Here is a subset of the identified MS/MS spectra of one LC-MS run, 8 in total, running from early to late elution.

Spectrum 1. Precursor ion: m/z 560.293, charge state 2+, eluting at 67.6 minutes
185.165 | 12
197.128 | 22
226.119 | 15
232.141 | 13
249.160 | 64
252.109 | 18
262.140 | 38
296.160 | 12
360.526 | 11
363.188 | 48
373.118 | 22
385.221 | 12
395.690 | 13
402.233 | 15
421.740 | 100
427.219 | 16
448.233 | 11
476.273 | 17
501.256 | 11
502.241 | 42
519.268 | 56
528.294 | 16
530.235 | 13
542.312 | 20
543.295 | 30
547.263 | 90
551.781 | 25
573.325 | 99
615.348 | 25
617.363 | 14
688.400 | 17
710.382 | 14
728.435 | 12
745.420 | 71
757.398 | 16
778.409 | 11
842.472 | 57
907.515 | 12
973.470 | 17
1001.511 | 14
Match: [Gln->pyro-Glu]-QLANHPLTDK (0.99)
PTMs: cyclisation to pyroglutamate on the N-terminus; Molecular formula: C49H78N14O16; Protein match: Probable transaldolase (tal, Q8KGF8); Residues the ladder does not order: Q1-L2
Annotation:
185.165 | 12 = unassigned
197.128 | 22 = a2
226.119 | 15 = unassigned
232.141 | 13 = unassigned
249.160 | 64 = unassigned
252.109 | 18 = unassigned
262.140 | 38 = y2
296.160 | 12 = b3
360.526 | 11 = unassigned
363.188 | 48 = y3
373.118 | 22 = unassigned
385.221 | 12 = unassigned
395.690 | 13 = unassigned
402.233 | 15 = unassigned
421.740 | 100 = unassigned
427.219 | 16 = int. PLTD
448.233 | 11 = y8²⁺
476.273 | 17 = y4
501.256 | 11 = unassigned
502.241 | 42 = unassigned
519.268 | 56 = a5
528.294 | 16 = unassigned
530.235 | 13 = b5-NH3
542.312 | 20 = unassigned
543.295 | 30 = unassigned
547.263 | 90 = b5
551.781 | 25 = precursor-NH3²⁺
573.325 | 99 = y5
615.348 | 25 = unassigned
617.363 | 14 = unassigned
688.400 | 17 = unassigned
710.382 | 14 = y6
728.435 | 12 = unassigned
745.420 | 71 = unassigned
757.398 | 16 = b7
778.409 | 11 = unassigned
842.472 | 57 = unassigned
907.515 | 12 = unassigned
973.470 | 17 = b9
1001.511 | 14 = unassigned
Apparently also in the isolation window: LYPGATLQQK (2+, m/z 559.81): y5 617.363, y6 688.400, y7 745.420, y8 842.472

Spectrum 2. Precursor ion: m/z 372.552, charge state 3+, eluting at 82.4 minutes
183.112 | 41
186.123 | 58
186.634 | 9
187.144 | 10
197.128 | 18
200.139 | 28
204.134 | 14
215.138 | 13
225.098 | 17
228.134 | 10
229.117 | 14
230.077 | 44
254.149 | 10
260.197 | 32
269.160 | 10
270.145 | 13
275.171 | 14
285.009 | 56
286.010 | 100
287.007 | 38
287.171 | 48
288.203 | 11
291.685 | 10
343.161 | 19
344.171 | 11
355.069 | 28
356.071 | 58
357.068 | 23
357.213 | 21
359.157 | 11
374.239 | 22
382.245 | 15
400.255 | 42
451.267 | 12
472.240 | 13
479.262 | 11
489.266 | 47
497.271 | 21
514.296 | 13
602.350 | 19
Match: KGTLNLDNLK (0.99)
PTMs: none; Molecular formula: C48H86N14O16; Protein match: ATP-dependent RNA helicase DeaD (deaD-1, Q8KET5); Residues the ladder does not order: K1-G2, L9-K10
Annotation:
183.112 | 41 = unassigned
186.123 | 58 = b2
186.634 | 9 = unassigned
187.144 | 10 = unassigned
197.128 | 18 = unassigned
200.139 | 28 = unassigned
204.134 | 14 = unassigned
215.138 | 13 = unassigned
225.098 | 17 = unassigned
228.134 | 10 = unassigned
229.117 | 14 = unassigned
230.077 | 44 = unassigned
254.149 | 10 = unassigned
260.197 | 32 = y2
269.160 | 10 = b3-H2O
270.145 | 13 = b3-NH3
275.171 | 14 = unassigned
285.009 | 56 = unassigned
286.010 | 100 = unassigned
287.007 | 38 = unassigned
287.171 | 48 = b3
288.203 | 11 = unassigned
291.685 | 10 = unassigned
343.161 | 19 = int. NLD
344.171 | 11 = unassigned
355.069 | 28 = unassigned
356.071 | 58 = unassigned
357.068 | 23 = unassigned
357.213 | 21 = y3-NH3
359.157 | 11 = unassigned
374.239 | 22 = y3
382.245 | 15 = b4-H2O
400.255 | 42 = b4
451.267 | 12 = unassigned
472.240 | 13 = y4-NH3
479.262 | 11 = unassigned
489.266 | 47 = y4
497.271 | 21 = b5-NH3
514.296 | 13 = b5
602.350 | 19 = y5

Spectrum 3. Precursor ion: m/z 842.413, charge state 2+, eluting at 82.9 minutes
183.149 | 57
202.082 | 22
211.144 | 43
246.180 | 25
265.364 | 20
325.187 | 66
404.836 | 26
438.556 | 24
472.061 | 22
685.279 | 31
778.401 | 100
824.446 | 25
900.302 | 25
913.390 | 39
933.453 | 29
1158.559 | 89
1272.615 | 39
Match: NSPINPQETNDLDVK (0.90)
PTMs: none; Molecular formula: C70H114N20O28; Protein match: Damage-inducible protein DinB (CT1840, Q8KBE7); Residues the ladder does not order: N1-S2, P3-I4, P6-Q7, E8-D13, V14-K15
Annotation:
183.149 | 57 = unassigned
202.082 | 22 = b2
211.144 | 43 = unassigned
246.180 | 25 = y2
265.364 | 20 = unassigned
325.187 | 66 = int. PIN
404.836 | 26 = unassigned
438.556 | 24 = unassigned
472.061 | 22 = unassigned
685.279 | 31 = int. PQETND
778.401 | 100 = unassigned
824.446 | 25 = unassigned
900.302 | 25 = unassigned
913.390 | 39 = unassigned
933.453 | 29 = y8
1158.559 | 89 = y10
1272.615 | 39 = y11

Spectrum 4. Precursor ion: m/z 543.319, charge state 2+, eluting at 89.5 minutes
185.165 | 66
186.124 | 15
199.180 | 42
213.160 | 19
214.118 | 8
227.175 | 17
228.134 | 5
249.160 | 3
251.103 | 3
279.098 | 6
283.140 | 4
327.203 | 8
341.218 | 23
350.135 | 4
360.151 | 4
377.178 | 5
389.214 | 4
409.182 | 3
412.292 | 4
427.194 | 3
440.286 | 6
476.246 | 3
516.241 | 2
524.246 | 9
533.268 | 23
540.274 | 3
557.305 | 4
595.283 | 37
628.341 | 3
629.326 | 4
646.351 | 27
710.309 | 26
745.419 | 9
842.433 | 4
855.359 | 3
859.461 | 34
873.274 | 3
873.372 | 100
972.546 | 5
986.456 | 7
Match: IINVLGSNGKA (0.99)
PTMs: none; Molecular formula: C47H84N14O15; Protein match: fructose-bisphosphate aldolase (fbaA, Q8KDJ7); Residues the ladder does not order: N8-A11
Annotation:
185.165 | 66 = unassigned
186.124 | 15 = unassigned
199.180 | 42 = a2
213.160 | 19 = unassigned
214.118 | 8 = unassigned
227.175 | 17 = b2
228.134 | 5 = unassigned
249.160 | 3 = unassigned
251.103 | 3 = unassigned
279.098 | 6 = unassigned
283.140 | 4 = unassigned
327.203 | 8 = int. INV
341.218 | 23 = b3
350.135 | 4 = unassigned
360.151 | 4 = unassigned
377.178 | 5 = unassigned
389.214 | 4 = y4
409.182 | 3 = unassigned
412.292 | 4 = a4
427.194 | 3 = unassigned
440.286 | 6 = b4
476.246 | 3 = y5
516.241 | 2 = y6-NH3
524.246 | 9 = unassigned
533.268 | 23 = y6
540.274 | 3 = unassigned
557.305 | 4 = unassigned
595.283 | 37 = unassigned
628.341 | 3 = y7-H2O
629.326 | 4 = y7-NH3
646.351 | 27 = y7
710.309 | 26 = unassigned
745.419 | 9 = y8
842.433 | 4 = y9-NH3
855.359 | 3 = unassigned
859.461 | 34 = y9
873.274 | 3 = unassigned
873.372 | 100 = unassigned
972.546 | 5 = y10
986.456 | 7 = unassigned
Apparently also in the isolation window: VIYDAFSDR (2+, m/z 543.27): b2 213.160, y3 377.178, y4 524.246, y5 595.283, y6 710.309, y7 873.372, y8 986.456

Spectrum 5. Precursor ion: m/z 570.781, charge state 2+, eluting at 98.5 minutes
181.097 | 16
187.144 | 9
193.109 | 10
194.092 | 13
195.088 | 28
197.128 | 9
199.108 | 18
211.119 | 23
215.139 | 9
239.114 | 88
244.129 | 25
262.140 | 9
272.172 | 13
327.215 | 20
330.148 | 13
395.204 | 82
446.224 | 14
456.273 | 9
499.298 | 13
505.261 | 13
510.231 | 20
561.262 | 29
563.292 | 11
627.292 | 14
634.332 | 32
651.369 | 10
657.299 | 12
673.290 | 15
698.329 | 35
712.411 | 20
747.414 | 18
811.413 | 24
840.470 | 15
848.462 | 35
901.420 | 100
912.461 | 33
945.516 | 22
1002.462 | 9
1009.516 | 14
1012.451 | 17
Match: MPTLAAM[Oxidation]SFR (0.99)
PTMs: oxidation on M7; Molecular formula: C49H81N13O14S2; Protein match: Citrate synthase (gltA, Q8KBF3); Residues the ladder does not order: A6-R10
Annotation:
181.097 | 16 = unassigned
187.144 | 9 = unassigned
193.109 | 10 = unassigned
194.092 | 13 = unassigned
195.088 | 28 = unassigned
197.128 | 9 = unassigned
199.108 | 18 = unassigned
211.119 | 23 = unassigned
215.139 | 9 = unassigned
239.114 | 88 = unassigned
244.129 | 25 = unassigned
262.140 | 9 = unassigned
272.172 | 13 = unassigned
327.215 | 20 = unassigned
330.148 | 13 = b3
395.204 | 82 = unassigned
446.224 | 14 = unassigned
456.273 | 9 = unassigned
499.298 | 13 = unassigned
505.261 | 13 = y9²⁺
510.231 | 20 = unassigned
561.262 | 29 = unassigned
563.292 | 11 = y5-CH4SO
627.292 | 14 = y5
634.332 | 32 = y6-CH4SO
651.369 | 10 = unassigned
657.299 | 12 = unassigned
673.290 | 15 = unassigned
698.329 | 35 = y6
712.411 | 20 = unassigned
747.414 | 18 = y7-CH4SO
811.413 | 24 = y7
840.470 | 15 = unassigned
848.462 | 35 = y8-CH4SO
901.420 | 100 = unassigned
912.461 | 33 = y8
945.516 | 22 = y9-CH4SO
1002.462 | 9 = unassigned
1009.516 | 14 = y9
1012.451 | 17 = unassigned

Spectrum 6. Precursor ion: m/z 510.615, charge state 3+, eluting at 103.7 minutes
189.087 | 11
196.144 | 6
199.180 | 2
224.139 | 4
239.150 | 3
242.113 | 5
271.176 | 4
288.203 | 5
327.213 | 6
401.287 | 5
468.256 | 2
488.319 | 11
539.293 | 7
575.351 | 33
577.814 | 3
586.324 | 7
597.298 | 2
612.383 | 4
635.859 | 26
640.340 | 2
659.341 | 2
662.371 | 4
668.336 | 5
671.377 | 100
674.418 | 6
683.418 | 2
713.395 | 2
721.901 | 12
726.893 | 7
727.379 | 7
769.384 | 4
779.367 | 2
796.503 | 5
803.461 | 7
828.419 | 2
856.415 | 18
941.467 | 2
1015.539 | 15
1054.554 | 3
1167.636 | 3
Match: STAVRPDEVSSILR (0.99)
PTMs: none; Molecular formula: C64H112N20O23; Protein match: ATP synthase subunit alpha (atpA, Q8KAW8); Residues the ladder does not order: P6-D7, L13-R14
Annotation:
189.087 | 11 = b2
196.144 | 6 = unassigned
199.180 | 2 = unassigned
224.139 | 4 = unassigned
239.150 | 3 = unassigned
242.113 | 5 = b3-H2O
271.176 | 4 = y2-NH3
288.203 | 5 = y2
327.213 | 6 = int. AVR
401.287 | 5 = y3
468.256 | 2 = int. VRPD
488.319 | 11 = y4
539.293 | 7 = unassigned
575.351 | 33 = y5
577.814 | 3 = y10-NH3²⁺
586.324 | 7 = y10²⁺
597.298 | 2 = unassigned
612.383 | 4 = unassigned
635.859 | 26 = y11²⁺
640.340 | 2 = unassigned
659.341 | 2 = unassigned
662.371 | 4 = y12-H2O²⁺
668.336 | 5 = unassigned
671.377 | 100 = y12²⁺
674.418 | 6 = y6
683.418 | 2 = unassigned
713.395 | 2 = unassigned
721.901 | 12 = y13²⁺
726.893 | 7 = unassigned
727.379 | 7 = b7
769.384 | 4 = unassigned
779.367 | 2 = unassigned
796.503 | 5 = unassigned
803.461 | 7 = y7
828.419 | 2 = a8
856.415 | 18 = b8
941.467 | 2 = unassigned
1015.539 | 15 = y9
1054.554 | 3 = unassigned
1167.636 | 3 = unassigned

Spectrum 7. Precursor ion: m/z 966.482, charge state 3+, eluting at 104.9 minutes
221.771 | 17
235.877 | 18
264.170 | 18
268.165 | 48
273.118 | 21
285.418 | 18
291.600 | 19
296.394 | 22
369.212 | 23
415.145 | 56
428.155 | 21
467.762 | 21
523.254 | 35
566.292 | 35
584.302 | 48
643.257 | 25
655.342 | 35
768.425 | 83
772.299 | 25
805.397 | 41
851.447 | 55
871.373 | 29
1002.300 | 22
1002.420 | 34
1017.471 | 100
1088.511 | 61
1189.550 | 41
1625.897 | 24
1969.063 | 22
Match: APISSQAIPVATNGAQTTTAPDSDVEEVK (0.90)
PTMs: none; Molecular formula: C122H201N33O48; Protein match: Uncharacterized protein (CT1184, Q8KD70); Residues the ladder does not order: A1-S4, S5-Q6, P9-T18, P21-D22, S23-K29
Annotation:
221.771 | 17 = unassigned
235.877 | 18 = unassigned
264.170 | 18 = b3-H2O
268.165 | 48 = int. PVA
273.118 | 21 = int. TNG
285.418 | 18 = unassigned
291.600 | 19 = unassigned
296.394 | 22 = unassigned
369.212 | 23 = b4
415.145 | 56 = int. PDSD
428.155 | 21 = unassigned
467.762 | 21 = unassigned
523.254 | 35 = unassigned
566.292 | 35 = b6-H2O
584.302 | 48 = b6
643.257 | 25 = int. PDSDVE
655.342 | 35 = b7
768.425 | 83 = b8
772.299 | 25 = unassigned
805.397 | 41 = y7
851.447 | 55 = unassigned
871.373 | 29 = unassigned
1002.300 | 22 = unassigned
1002.420 | 34 = unassigned
1017.471 | 100 = y9
1088.511 | 61 = y10
1189.550 | 41 = y11
1625.897 | 24 = unassigned
1969.063 | 22 = unassigned

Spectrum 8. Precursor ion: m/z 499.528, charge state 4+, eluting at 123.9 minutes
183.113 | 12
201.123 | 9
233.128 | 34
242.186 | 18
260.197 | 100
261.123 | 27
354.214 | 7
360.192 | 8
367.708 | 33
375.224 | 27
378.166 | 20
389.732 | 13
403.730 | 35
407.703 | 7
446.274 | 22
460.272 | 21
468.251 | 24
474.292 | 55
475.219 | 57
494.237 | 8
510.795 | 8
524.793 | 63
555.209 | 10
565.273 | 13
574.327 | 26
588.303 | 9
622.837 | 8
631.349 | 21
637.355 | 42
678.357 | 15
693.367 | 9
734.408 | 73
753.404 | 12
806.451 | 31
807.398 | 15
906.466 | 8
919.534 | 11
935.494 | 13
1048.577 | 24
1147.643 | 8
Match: IKENLHAIEVNPYVDLK (0.99)
PTMs: none; Molecular formula: C91H147N23O27; Protein match: Putative arsenical pump-driving ATPase (CT1945, Q46366); Residues the ladder does not order: I1-K2, E3-A7, L16-K17
Annotation:
183.113 | 12 = unassigned
201.123 | 9 = unassigned
233.128 | 34 = int. PY-CO
242.186 | 18 = b2
260.197 | 100 = y2
261.123 | 27 = int. PY
354.214 | 7 = unassigned
360.192 | 8 = int. PYV
367.708 | 33 = y6²⁺
375.224 | 27 = y3
378.166 | 20 = int. YVD
389.732 | 13 = unassigned
403.730 | 35 = b7²⁺
407.703 | 7 = unassigned
446.274 | 22 = unassigned
460.272 | 21 = b8²⁺
468.251 | 24 = unassigned
474.292 | 55 = y4
475.219 | 57 = int. PYVD
494.237 | 8 = int. ENLH
510.795 | 8 = unassigned
524.793 | 63 = b9²⁺
555.209 | 10 = unassigned
565.273 | 13 = unassigned
574.327 | 26 = b10²⁺
588.303 | 9 = int. PYVDL
622.837 | 8 = b11-NH3²⁺
631.349 | 21 = b11²⁺
637.355 | 42 = y5
678.357 | 15 = unassigned
693.367 | 9 = unassigned
734.408 | 73 = y6
753.404 | 12 = unassigned
806.451 | 31 = b7
807.398 | 15 = unassigned
906.466 | 8 = unassigned
919.534 | 11 = b8
935.494 | 13 = unassigned
1048.577 | 24 = b9
1147.643 | 8 = b10

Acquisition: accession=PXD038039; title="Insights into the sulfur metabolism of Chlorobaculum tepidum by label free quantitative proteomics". Sample origin: Chlorobaculum tepidum TLS. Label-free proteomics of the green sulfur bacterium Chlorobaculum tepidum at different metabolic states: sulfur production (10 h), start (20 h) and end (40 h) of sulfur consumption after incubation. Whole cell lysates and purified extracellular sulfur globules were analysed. Cleavage enzyme: trypsin. Fragment ions were generated by HCD.